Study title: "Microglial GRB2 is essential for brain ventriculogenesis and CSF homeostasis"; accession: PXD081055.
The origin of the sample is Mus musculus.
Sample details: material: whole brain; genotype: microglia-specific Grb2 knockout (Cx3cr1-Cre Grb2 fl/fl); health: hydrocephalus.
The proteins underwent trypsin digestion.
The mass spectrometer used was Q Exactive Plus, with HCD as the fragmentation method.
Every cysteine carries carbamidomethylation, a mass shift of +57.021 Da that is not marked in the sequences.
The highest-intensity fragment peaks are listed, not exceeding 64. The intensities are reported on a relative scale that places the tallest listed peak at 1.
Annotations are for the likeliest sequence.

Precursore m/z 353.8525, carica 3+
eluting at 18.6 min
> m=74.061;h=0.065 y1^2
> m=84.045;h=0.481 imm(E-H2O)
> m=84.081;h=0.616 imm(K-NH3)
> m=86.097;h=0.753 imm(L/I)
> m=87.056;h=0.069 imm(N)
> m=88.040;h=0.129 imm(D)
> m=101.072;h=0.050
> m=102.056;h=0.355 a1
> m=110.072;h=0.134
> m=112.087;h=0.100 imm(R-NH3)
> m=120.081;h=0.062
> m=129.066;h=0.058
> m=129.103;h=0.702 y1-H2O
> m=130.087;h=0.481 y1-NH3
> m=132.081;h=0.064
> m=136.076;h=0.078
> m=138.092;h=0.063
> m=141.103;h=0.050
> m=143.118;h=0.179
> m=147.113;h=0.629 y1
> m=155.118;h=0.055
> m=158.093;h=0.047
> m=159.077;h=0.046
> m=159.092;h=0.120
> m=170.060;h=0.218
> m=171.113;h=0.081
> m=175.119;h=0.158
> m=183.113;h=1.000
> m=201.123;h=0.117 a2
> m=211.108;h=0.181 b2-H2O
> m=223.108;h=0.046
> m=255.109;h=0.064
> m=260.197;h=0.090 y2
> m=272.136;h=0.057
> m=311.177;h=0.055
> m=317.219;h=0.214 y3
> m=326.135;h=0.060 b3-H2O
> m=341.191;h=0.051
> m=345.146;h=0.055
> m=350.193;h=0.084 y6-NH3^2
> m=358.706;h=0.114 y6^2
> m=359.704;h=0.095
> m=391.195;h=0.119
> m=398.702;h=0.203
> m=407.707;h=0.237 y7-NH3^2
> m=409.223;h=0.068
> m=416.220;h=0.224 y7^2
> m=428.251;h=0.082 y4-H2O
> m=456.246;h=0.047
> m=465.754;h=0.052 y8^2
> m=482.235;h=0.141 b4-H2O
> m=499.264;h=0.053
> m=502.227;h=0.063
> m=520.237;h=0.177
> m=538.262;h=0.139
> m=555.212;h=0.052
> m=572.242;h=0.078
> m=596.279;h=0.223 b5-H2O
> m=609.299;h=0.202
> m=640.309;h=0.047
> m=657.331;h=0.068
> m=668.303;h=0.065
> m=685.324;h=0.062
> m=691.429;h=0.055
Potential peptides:
1) EVDRNEGLK, probability 99%
Modifications: none; Formula: C43H74N14O17; Bond coverage: 6 of 8; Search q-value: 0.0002; Species: Mus musculus; Residues whose order the peaks leave open: R4-E6